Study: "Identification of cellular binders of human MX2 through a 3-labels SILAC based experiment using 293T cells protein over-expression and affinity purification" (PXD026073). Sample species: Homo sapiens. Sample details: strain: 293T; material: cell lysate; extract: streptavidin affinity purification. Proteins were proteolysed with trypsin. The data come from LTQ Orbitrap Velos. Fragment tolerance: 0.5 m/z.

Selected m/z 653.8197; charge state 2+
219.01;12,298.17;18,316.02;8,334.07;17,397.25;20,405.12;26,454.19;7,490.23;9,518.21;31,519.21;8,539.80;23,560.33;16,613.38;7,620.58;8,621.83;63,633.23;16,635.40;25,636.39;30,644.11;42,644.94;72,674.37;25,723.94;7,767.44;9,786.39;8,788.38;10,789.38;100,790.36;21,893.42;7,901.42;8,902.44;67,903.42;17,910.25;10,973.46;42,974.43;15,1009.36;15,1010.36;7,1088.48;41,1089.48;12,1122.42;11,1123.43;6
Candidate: M[Oxidation]ADALDNYVIR[Label:13C(6)15N(4)]
Match confidence: 0.99
Modifications: oxidation on M1 and a heavy SILAC label on R11; Molecular formula: C49[13C]6H89N11[15N]4O19S; Monoisotopic mass: 1305.6263 Da; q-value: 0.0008; Order taken from the database: M1-A2
Labelled peaks: y2 (298.17) | y3 (397.25) | y4 (560.33) | y5 (674.37) | y6 (789.38) | y7 (902.44) | y8 (973.46) | y9 (1088.48) | b2 (219.01) | b3 (334.07) | b4 (405.12) | b5 (518.21) | b6 (633.23) | b8 (910.25) | b9 (1009.36) | b10 (1122.42) | b3-H2O (316.02) | b8-NH3 (893.42) | a5 (490.23) | prec-H2O(2+) (644.94) | b5 13C (519.21) | y6 13C (790.36) | y7 13C (903.42) | y8 13C (974.43) | b9 13C (1010.36) | y9 13C (1089.48) | b10 13C (1123.43)